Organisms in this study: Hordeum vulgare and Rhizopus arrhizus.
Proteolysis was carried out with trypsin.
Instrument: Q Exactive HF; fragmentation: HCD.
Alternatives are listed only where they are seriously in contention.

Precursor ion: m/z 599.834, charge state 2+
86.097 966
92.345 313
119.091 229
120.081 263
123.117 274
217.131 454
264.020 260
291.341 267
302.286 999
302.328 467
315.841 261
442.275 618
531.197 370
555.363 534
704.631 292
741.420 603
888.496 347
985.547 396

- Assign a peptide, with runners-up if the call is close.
  VNPFADIPLGR (almost certain, 99%)

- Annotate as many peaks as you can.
  442.275: y4
555.363: y5 +I
741.420: y7 +AD
888.496: y8 +F
985.547: y9 +P
86.097: immonium L/I
120.081: immonium F

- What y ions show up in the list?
  y4, y5, y7, y8 and y9.

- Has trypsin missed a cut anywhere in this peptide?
  No, none.

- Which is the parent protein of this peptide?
  Ketoreductase domain-containing protein (G6F64_004416, A0A9P7BTH0, Rhizopus oryzae), residues 243 to 253 (other genes whose proteins hold it: 1).

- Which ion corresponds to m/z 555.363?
  The ion y5 accounts for m/z 555.363: the last 5 residues (IPLGR), charge 1+.